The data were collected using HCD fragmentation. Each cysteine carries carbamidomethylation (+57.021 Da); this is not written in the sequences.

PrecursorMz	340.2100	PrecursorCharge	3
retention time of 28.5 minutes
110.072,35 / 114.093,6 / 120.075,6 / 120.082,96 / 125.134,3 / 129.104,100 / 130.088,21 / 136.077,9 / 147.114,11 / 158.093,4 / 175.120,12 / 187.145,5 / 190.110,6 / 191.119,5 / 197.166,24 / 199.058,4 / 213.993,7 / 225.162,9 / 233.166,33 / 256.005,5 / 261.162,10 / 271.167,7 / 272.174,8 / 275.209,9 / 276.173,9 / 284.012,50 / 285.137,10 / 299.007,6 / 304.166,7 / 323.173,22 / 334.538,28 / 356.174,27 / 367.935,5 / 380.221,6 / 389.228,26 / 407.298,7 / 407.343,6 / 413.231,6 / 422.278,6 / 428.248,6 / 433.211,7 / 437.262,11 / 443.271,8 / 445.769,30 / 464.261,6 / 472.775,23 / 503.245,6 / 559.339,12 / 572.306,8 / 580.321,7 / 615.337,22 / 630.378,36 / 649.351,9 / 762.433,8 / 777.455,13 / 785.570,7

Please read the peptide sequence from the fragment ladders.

The precursor appears at m/z 340.2100 with charge 3+; its neutral mass is 1017.608 Da.

y-ion ladder, read starting at the C-terminus, from H2O plus a proton (19.018):
y1 147.114: +128.096 = K
y2 275.209: +128.095 = K
y3 422.278: +147.069 = F
y4 559.339: +137.061 = H
y5 630.378: +71.039 = A
y6 777.455: +147.077 = F
From the last y ion up to MH+: 241.16 = a gap consistent with K + L/I, or L/I + Q

Together the steps give (241.16 Da)FAHFKK, with each open stretch written as its mass.

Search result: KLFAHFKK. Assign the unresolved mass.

- KL: calculated 241.179, observed 241.16
Total: 1017.612 Da calculated, 1017.608 Da from the precursor.

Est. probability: 0.90
Labelled peaks: H immonium (110.072), F immonium (120.082), y1-18 (129.104), y1-17 (130.088), y1 (147.114), b2-17 (225.162), internal LF-28 (233.166), internal LF (261.162), y2 (275.209), internal FK (276.173), internal HF (285.137), prec-17^3+ (334.538), internal FAH (356.174), y6^2+ (389.228), internal HFK (413.231), y3 (422.278), b7-17^2+ (428.248), y7-17^2+ (437.262), b4-17 (443.271), y7^2+ (445.769), internal FAHF (503.245), y4 (559.339), y5 (630.378), y6 (777.455)